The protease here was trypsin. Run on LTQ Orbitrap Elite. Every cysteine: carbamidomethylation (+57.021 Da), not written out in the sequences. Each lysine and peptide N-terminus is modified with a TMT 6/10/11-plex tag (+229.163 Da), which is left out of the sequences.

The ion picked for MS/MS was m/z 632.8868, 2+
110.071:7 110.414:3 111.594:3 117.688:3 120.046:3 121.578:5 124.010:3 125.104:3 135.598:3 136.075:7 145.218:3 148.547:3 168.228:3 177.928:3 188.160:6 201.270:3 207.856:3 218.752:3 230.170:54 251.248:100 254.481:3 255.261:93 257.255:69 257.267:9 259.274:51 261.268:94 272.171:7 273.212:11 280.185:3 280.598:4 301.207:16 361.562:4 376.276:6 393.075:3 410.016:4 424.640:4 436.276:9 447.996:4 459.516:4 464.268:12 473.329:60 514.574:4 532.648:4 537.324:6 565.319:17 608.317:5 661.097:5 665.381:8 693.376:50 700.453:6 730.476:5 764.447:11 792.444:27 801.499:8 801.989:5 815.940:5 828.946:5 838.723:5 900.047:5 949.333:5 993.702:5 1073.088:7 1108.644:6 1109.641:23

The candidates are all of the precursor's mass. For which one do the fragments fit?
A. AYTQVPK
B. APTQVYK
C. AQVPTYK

AYTQVPK, listed as A. Number of matched b and y ions: 9 for A, 2 for B and 2 for C.

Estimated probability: 99%
Interpreted peaks: 376.276 is y1 | 473.329 is y2 | 700.453 is y4 | 801.499 is y5 | 301.207 is b1 | 464.268 is b2 | 565.319 is b3 | 693.376 is b4 | 792.444 is b5 | 273.212 is a1 | 436.276 is a2 | 537.324 is a3 | 665.381 is a4 | 764.447 is a5 | 136.075 is Y immonium | 230.170 is whole tag